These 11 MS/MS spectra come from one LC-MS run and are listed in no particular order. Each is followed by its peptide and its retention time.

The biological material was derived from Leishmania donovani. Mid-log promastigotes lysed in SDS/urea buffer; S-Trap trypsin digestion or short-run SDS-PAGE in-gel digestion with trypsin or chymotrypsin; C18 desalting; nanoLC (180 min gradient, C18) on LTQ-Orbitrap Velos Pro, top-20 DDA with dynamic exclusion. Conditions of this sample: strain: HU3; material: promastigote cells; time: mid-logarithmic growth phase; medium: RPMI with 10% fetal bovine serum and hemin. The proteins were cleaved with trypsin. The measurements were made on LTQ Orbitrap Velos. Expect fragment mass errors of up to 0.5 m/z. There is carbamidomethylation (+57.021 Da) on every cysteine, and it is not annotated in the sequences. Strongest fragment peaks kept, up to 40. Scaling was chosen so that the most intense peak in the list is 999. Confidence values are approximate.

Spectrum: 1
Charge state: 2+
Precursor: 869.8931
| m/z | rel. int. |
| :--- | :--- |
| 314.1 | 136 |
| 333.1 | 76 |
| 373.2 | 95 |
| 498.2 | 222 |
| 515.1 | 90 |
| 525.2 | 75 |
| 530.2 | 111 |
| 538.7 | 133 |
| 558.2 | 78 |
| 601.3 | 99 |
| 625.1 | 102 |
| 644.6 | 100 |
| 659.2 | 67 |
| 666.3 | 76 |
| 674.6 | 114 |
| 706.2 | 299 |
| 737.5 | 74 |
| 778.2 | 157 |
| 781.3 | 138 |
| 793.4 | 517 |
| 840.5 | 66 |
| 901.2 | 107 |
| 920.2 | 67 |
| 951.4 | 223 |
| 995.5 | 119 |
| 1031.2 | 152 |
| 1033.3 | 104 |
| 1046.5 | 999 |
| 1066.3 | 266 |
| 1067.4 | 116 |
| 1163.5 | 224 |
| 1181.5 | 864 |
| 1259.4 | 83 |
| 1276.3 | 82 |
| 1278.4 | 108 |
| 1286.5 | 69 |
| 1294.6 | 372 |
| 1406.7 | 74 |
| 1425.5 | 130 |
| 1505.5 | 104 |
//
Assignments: {"333.1": "y3 +VSK", "706.2": "y6 +DEE", "793.4": "y7 +S", "951.4": "y9 +SA", "1066.3": "y10 +D", "1181.5": "y11 +D", "1294.6": "y12 +L", "1425.5": "y13 +M", "314.1": "b3 +ALE", "558.2": "b5 +ML", "1033.3": "b10", "1406.7": "b13 +DEE", "1505.5": "b14 +V", "1163.5": "y11-H2O", "1259.4": "b12-H2O", "530.2": "a5", "1067.4": "y10 iso1"}
Possible peptides: {"ALEMLDDSASDEEVSK": "99%"}
Eluted at 102.2 min

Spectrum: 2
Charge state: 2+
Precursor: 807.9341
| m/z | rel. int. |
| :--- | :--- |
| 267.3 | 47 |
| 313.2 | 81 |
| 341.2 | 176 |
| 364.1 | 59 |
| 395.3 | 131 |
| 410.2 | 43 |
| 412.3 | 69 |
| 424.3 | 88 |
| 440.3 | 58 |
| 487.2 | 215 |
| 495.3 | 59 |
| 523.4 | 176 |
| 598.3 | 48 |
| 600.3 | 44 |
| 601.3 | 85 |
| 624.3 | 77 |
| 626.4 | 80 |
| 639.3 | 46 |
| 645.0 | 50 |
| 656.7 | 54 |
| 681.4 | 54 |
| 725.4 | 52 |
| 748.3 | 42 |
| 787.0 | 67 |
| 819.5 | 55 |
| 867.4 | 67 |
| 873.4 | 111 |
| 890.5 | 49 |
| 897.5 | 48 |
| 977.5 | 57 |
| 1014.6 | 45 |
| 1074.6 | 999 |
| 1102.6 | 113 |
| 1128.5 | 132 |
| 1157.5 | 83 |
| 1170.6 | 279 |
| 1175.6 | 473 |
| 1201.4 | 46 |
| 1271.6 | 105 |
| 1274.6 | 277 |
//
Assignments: {"487.2": "y4", "601.3": "y5 +N", "748.3": "y6 +F", "819.5": "y7 +A", "890.5": "y8 +A", "977.5": "y9 +S", "1074.6": "y10 +P", "1175.6": "y11 +T", "1274.6": "y12 +V", "341.2": "b4", "440.3": "b5 +V", "725.4": "b8 +TPS", "867.4": "b10 +AA", "1014.6": "b11 +F", "1128.5": "b12 +N", "873.4": "y8-NH3", "1157.5": "y11-H2O", "523.4": "b6-H2O", "313.2": "a4", "412.3": "a5"}
Possible peptides: {"VAGIVTPSAAFNPNEK": "99%"}
Eluted at 111.6 min

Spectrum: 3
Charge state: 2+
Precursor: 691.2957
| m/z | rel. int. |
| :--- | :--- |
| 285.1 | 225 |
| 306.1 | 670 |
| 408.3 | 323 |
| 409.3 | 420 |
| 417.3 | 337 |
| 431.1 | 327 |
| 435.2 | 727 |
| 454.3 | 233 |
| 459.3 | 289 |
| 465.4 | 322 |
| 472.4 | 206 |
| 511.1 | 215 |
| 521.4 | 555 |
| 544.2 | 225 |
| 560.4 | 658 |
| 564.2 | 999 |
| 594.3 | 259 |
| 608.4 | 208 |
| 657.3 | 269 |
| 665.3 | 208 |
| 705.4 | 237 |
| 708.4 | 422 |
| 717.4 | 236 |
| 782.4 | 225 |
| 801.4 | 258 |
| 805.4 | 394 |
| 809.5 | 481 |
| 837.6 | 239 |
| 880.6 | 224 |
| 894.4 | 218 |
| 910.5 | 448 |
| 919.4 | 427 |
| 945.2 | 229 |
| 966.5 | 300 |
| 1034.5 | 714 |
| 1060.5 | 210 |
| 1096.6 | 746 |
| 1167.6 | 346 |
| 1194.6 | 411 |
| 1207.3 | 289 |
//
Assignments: {"306.1": "y2 +MR", "435.2": "y3 +E", "564.2": "y4 +E", "805.4": "y6 +QL", "919.4": "y7 +N", "1034.5": "y8 +D", "1207.3": "b10"}
Possible peptides: {"DTMDNQLEEMR": "99%"}
Eluted at 94.8 min

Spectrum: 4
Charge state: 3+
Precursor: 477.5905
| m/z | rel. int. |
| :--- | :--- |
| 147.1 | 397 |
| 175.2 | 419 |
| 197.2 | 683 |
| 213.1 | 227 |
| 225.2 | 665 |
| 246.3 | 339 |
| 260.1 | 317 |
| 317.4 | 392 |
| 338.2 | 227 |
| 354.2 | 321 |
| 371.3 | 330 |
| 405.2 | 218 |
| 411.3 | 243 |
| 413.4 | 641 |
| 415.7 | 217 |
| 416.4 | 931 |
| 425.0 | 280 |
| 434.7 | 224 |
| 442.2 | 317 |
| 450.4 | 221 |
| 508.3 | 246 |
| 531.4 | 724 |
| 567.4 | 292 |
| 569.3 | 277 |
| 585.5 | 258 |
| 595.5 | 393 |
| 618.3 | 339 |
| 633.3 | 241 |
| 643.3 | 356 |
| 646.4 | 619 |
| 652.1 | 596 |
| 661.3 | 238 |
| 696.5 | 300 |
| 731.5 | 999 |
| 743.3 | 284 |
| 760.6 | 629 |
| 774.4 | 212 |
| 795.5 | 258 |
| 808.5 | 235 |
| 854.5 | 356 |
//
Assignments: {"147.1": "y1 +K", "246.3": "y2 +V", "317.4": "y3 +A", "416.4": "y4 +V", "531.4": "y5 +D", "646.4": "y6 +D", "760.6": "y7 +N", "595.5": "y11^2", "652.1": "y12^2 +L", "371.3": "b3 +KLE", "508.3": "b9^2", "411.3": "b4-NH3", "354.2": "b3-NH3 or y10^3"}
Possible peptides: {"KLEGDKNDDVAVK": "99%"}
Eluted at 24.3 min

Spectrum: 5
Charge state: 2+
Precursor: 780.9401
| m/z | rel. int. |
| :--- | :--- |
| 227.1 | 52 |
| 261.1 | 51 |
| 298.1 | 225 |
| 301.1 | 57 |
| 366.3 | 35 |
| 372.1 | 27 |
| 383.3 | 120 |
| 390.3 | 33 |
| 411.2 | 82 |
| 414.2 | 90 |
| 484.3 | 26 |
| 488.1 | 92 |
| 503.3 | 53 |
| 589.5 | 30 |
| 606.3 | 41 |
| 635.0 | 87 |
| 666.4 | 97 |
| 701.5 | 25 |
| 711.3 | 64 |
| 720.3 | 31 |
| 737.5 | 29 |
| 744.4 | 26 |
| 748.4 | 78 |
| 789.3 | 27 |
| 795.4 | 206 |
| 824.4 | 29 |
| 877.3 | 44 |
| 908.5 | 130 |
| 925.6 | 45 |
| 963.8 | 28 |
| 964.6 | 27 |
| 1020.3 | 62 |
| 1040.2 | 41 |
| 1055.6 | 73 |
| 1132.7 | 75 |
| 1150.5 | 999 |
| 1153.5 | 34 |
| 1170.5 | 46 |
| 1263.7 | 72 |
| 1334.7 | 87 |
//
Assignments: {"711.3": "y6", "824.4": "y7 +L", "925.6": "y8 +T", "1150.5": "y10 +PQ", "1263.7": "y11 +L", "1334.7": "y12 +A", "227.1": "b2 +LL", "298.1": "b3 +A", "411.2": "b4 +L", "737.5": "b7 +PQT", "908.5": "y8-NH3", "383.3": "a4"}
Possible peptides: {"LLALPQTLNSTFDK": "99%"}
Eluted at 153.1 min

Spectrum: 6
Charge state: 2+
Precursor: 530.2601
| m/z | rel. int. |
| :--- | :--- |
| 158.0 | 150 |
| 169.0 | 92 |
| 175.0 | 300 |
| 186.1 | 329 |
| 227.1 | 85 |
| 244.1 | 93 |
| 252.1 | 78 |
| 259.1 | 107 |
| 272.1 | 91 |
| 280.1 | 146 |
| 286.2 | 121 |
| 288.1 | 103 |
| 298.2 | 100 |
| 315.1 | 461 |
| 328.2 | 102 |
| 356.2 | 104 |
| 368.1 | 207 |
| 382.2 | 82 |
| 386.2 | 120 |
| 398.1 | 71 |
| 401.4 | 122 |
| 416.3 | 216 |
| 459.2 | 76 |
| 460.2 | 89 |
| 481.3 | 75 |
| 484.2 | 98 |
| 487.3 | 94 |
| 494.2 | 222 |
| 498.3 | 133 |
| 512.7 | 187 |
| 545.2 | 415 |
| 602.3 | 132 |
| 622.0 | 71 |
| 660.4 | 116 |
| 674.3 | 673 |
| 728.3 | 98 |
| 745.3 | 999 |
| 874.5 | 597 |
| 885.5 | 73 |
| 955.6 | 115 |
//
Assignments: {"175.0": "y1 +R", "288.1": "y2 +L", "416.3": "y3 +Q", "545.2": "y4 +E", "674.3": "y5 +E", "745.3": "y6 +A", "874.5": "y7 +E", "186.1": "b2 +NA", "315.1": "b3 +E", "386.2": "b4 +A", "885.5": "b8", "398.1": "y3-H2O", "728.3": "y6-NH3", "169.0": "b2-NH3", "298.2": "b3-NH3", "368.1": "b4-H2O", "158.0": "a2 or y1-NH3"}
Possible peptides: {"NAEAEEQLR": "99%"}
Eluted at 32.4 min

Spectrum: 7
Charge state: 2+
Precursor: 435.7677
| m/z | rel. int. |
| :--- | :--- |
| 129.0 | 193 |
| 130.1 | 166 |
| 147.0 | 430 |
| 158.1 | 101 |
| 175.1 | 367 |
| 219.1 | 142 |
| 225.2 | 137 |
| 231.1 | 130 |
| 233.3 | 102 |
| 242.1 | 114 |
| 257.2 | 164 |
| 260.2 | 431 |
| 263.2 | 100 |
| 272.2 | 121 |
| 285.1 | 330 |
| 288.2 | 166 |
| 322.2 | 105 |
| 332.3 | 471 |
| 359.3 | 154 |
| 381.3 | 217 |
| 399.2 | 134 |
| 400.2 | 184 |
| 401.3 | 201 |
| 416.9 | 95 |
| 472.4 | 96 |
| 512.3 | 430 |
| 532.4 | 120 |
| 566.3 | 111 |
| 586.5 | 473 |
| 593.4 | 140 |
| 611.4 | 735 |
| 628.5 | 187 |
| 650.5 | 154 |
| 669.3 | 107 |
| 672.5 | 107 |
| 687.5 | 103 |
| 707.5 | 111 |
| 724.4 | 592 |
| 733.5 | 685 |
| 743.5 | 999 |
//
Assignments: {"147.0": "y1 +K", "260.2": "y2 +L", "359.3": "y3 +V", "472.4": "y4 +L", "586.5": "y5 +N", "733.5": "y6 +F", "285.1": "b2 +HF", "399.2": "b3 +N", "512.3": "b4 +L", "611.4": "b5 +V", "724.4": "b6 +L", "129.0": "y1-H2O", "242.1": "y2-H2O", "381.3": "b3-H2O", "593.4": "b5-H2O", "707.5": "b6-NH3", "257.2": "a2"}
Possible peptides: {"HFNLVLK": "99%"}
Eluted at 79.2 min

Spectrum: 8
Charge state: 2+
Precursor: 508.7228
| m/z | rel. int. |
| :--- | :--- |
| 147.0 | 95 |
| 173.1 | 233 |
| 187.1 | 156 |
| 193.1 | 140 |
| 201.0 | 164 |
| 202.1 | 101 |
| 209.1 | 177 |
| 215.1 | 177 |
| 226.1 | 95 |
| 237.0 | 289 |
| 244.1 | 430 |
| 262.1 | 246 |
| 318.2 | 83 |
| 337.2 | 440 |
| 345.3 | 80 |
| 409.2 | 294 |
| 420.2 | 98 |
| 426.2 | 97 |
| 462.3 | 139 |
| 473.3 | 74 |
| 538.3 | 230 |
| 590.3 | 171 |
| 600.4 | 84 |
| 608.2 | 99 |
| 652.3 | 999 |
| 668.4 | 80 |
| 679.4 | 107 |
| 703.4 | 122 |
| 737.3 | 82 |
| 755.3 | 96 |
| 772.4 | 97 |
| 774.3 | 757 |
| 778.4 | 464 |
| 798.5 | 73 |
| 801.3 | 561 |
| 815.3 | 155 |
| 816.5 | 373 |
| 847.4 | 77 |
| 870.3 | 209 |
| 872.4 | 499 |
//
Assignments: {"147.0": "y1 +K", "262.1": "y2 +D", "409.2": "y3 +F", "538.3": "y4 +E", "652.3": "y5 +N", "815.3": "y6 +Y", "872.4": "y7 +G", "202.1": "b3 +SGG", "608.2": "b6 +YNE", "755.3": "b7 +F", "870.3": "b8 +D", "244.1": "y2-H2O", "737.3": "b7-H2O"}
Possible peptides: {"SGGYNEFDK": "99%"}
Eluted at 46.3 min

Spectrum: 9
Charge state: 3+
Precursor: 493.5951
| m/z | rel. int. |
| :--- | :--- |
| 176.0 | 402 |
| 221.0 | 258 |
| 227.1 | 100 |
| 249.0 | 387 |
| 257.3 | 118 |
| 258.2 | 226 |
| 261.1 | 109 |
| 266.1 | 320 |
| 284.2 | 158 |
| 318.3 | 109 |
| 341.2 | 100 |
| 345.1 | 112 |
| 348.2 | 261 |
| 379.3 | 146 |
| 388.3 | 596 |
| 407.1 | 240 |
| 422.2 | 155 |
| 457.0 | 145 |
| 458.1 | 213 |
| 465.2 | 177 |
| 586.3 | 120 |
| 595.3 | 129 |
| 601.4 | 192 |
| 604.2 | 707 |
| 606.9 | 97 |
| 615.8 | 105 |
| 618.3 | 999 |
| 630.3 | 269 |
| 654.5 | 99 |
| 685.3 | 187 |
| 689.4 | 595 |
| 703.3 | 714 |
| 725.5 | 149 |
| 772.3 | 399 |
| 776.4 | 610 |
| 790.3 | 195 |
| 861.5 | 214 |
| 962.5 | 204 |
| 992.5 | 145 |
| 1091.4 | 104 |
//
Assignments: {"388.3": "y3 +LQK", "618.3": "y5 +MV", "689.4": "y6 +A", "345.1": "y6^2", "776.4": "y7 +S", "615.8": "y11^2", "249.0": "b2 +FT", "604.2": "b5 +PEE", "703.3": "b6 +V", "790.3": "b7 +S", "861.5": "b8 +A", "992.5": "b9 +M", "1091.4": "b10 +V", "258.2": "y2-NH3", "601.4": "y5-NH3", "606.9": "y11-H2O^2", "586.3": "b5-H2O", "685.3": "b6-H2O", "772.3": "b7-H2O", "422.2": "b8-H2O^2", "221.0": "a2"}
Possible peptides: {"FTPEEVSAMVLQK": "99%"}
Eluted at 153.4 min

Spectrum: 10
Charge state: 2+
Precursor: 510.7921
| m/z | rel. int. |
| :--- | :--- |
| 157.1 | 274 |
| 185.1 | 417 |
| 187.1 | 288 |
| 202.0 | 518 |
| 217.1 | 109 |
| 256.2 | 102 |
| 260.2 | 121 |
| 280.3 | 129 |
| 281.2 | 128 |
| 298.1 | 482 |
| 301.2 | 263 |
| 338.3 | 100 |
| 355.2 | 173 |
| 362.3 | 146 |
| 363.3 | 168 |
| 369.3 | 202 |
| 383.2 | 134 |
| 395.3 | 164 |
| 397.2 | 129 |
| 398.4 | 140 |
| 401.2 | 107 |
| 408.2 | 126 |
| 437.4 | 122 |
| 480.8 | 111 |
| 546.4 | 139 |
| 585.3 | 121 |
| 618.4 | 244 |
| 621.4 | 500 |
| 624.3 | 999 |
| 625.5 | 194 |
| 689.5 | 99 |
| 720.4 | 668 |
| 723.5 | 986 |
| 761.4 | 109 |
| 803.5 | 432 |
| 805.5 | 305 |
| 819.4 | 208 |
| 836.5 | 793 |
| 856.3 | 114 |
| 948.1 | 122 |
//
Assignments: {"260.2": "y2 +LK", "624.3": "y5 +NSY", "723.5": "y6 +V", "362.3": "y6^2", "836.5": "y7 +L", "185.1": "b2 +SP", "298.1": "b3 +L", "397.2": "b4 +V", "761.4": "b7 +NSY", "280.3": "b3-H2O", "157.1": "a2", "369.3": "a4", "625.5": "y5 iso1"}
Possible peptides: {"SPLVNSYLK": "98%"}
Eluted at 89.9 min

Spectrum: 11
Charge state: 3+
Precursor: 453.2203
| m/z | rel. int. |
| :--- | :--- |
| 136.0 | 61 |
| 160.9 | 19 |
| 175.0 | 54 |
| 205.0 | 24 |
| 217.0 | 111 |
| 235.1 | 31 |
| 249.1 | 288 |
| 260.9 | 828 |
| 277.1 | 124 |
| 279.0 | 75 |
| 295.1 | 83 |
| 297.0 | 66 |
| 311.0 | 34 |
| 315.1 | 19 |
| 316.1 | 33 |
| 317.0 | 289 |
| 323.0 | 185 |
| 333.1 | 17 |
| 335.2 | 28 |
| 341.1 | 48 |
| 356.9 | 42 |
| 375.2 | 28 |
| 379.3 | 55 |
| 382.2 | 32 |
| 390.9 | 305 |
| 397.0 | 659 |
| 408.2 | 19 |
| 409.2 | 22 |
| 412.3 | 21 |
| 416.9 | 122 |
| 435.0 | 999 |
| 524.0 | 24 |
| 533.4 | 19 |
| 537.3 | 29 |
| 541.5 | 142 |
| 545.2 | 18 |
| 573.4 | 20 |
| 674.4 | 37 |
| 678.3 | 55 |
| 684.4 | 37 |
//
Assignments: {"175.0": "y1 +R", "379.3": "y3 +FG", "684.4": "y6 +FSA", "541.5": "y9^2 +MEH", "277.1": "b2 +YL", "408.2": "b3 +M", "674.4": "b5 +EH", "249.1": "a2"}
Possible peptides: {"YLMEHFSAFGR": "99%"}
Eluted at 125.8 min